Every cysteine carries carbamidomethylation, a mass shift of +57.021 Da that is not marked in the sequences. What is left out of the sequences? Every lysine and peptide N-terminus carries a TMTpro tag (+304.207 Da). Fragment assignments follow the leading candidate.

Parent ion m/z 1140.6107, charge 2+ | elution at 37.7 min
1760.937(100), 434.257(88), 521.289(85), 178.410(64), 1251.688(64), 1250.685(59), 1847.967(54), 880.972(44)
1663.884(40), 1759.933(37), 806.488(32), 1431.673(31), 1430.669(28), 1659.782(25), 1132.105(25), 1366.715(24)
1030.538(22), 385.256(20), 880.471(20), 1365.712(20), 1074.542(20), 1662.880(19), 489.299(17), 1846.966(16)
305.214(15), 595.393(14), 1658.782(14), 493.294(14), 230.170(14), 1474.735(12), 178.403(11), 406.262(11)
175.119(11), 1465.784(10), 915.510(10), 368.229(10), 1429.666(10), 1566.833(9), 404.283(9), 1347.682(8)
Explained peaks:
175.119,y1
385.256,y3
595.393,y5
806.488,y7
1250.685,y11
1365.712,y12
1662.880,y15
1759.933,y16
880.471,y16^2+
1846.966,y17
434.257,b1
521.289,b2
915.510,b6
1030.538,b7
1474.735,b11
368.229,y3-NH3
406.262,a1
493.294,a2
1132.105,prec-NH3^2+
305.214,intact tag
1251.688,y11 iso1
1366.715,y12 iso1
Peptide call: ESPPTVDSTQQPNPLPLR [99%]
Modifications: only the fixed ones; Chemical formula: C93[13C]7H163N25[15N]2O33; Calculated mass: 2279.2082 Da; Precursor mass error: -0.6 ppm; Share of listed intensity explained: 55%; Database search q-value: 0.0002; Protein match: Pericentriolar material 1 protein (PCM1, Q15154); Taxon: Homo sapiens; Order not shown by the fragments: P4-V6, S8-Q11, P12-N13, P14-L15, P16-L17

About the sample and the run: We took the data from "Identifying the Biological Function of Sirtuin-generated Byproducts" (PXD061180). Taxonomy: Homo sapiens. Conditions of this sample: strain: HCT116; material: cell lysate; extract: soluble fraction after 48-58 °C heat gradient; multiplexed treatments: water control, O-acetyl-ADP-ribose, ADP-ribose, nicotinamide, NAD, AMP (1 mM each). The protease used was trypsin. Mass spectrometer Orbitrap Fusion Lumos, fragmentation HCD.